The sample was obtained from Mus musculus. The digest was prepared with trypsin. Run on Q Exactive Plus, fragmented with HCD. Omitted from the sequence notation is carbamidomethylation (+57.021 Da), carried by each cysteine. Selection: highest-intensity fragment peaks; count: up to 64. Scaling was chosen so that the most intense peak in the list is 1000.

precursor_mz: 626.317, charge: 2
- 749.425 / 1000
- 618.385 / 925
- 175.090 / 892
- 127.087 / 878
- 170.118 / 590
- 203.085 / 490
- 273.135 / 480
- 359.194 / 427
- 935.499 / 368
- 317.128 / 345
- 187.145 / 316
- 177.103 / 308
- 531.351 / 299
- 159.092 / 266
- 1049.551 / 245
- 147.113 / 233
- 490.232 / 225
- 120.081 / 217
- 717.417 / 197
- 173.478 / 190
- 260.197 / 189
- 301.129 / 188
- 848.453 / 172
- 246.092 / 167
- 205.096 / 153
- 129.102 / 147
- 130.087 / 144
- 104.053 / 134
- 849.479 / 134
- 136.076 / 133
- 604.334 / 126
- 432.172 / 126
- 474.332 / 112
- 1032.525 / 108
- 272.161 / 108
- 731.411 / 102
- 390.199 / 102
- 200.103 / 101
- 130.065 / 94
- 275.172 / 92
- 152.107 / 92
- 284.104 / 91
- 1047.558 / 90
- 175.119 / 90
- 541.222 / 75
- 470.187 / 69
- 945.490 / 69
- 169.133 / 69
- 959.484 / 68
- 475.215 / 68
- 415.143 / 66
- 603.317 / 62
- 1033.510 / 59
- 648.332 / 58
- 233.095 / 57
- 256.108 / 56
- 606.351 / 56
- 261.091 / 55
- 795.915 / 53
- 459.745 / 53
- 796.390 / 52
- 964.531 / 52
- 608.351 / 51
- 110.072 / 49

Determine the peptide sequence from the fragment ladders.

The precursor, m/z 626.317 with charge state 2+, has neutral mass 1250.619 Da.

y series read C-terminus first; origin at water plus a proton (19.018):
y1 147.113: +128.095 = K
y2 260.197: +113.084 = L/I
y 474.332: +214.135 = maybe L/I + T; order not shown
y 531.351: +57.019 = G
y 618.385: +87.034 = S
y 749.425: +131.040 = M
y 935.499: +186.074 = W
y 1049.551: +114.052 = N
Mass difference, last y ion to MH+: 202.08 = maybe A + M, or D + S, or T + T; order not shown

Starting from a proton (1.007), the b series reads from the N-terminus:
b2 203.085: +202.078 = maybe A + M, or D + S, or T + T; order not shown
b3 317.128: +114.043 = N

From these steps alone: [202.078]NWMSG[214.135]LK. Each L may be isoleucine.

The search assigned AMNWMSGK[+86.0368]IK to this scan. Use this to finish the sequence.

202.078: AM, 202.078 by calculation
214.135: K[+86.0368], 214.132 by calculation
Its calculated mass is 1250.615 Da, and the precursor gives 1250.619.

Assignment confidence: 90%
Labelled peaks:
147.113,y_1
260.197,y_2
474.332,y_3
531.351,y_4
618.385,y_5
749.425,y_6
935.499,y_7
1049.551,y_8
203.085,b_2
317.128,b_3
129.102,y_1-H2O
130.087,y_1-NH3
731.411,y_6-H2O
459.745,y_7-NH3++
1032.525,y_8-NH3
175.090,a_2
246.092,int MN
272.161,int GK[+86.0368]
273.135,int NW-CO
301.129,int NW
359.194,int SGK[+86.0368]
432.172,int MNW
490.232,int MSGK[+86.0368]
104.053,imm M
159.092,imm W